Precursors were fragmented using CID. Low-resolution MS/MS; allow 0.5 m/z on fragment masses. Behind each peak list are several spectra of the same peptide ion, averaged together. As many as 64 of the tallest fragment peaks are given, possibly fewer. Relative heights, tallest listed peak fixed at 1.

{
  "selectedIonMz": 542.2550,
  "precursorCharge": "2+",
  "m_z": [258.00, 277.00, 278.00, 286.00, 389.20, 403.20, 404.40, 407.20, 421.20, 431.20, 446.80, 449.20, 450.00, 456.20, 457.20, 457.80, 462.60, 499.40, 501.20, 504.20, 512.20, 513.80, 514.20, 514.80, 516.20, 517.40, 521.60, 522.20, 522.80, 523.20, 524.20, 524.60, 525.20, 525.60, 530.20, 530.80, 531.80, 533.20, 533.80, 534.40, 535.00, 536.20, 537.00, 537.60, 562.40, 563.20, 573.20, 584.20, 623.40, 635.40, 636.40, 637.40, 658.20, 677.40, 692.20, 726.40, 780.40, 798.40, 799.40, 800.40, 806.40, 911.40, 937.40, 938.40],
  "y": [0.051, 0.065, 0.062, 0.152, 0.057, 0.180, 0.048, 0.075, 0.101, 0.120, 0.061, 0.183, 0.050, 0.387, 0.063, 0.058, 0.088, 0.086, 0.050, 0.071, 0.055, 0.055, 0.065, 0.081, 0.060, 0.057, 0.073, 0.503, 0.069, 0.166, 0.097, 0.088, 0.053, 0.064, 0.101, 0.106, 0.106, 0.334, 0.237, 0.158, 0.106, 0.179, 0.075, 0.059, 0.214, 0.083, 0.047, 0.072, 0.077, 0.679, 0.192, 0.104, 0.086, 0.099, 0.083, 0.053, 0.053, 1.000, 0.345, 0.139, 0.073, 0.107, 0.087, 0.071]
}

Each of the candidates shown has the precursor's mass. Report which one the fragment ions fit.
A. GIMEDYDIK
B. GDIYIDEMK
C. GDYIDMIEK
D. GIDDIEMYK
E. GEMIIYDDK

Choose B, GDIYIDEMK. b and y ions matched: 4 for A, 14 for B, 7 for C, 6 for D and 4 for E.

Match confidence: 0.99
Assigned peaks:
407.20: y3
522.20: y4
635.40: y5
798.40: y6
911.40: y7
456.20: y7^2
513.80: y8^2
286.00: b3
449.20: b4
562.40: b5
677.40: b6
806.40: b7
937.40: b8
389.20: y3-H2O
504.20: y4-H2O
780.40: y6-H2O
431.20: b4-H2O
533.20: precursor-H2O^2
636.40: y5 M+1
799.40: y6 M+1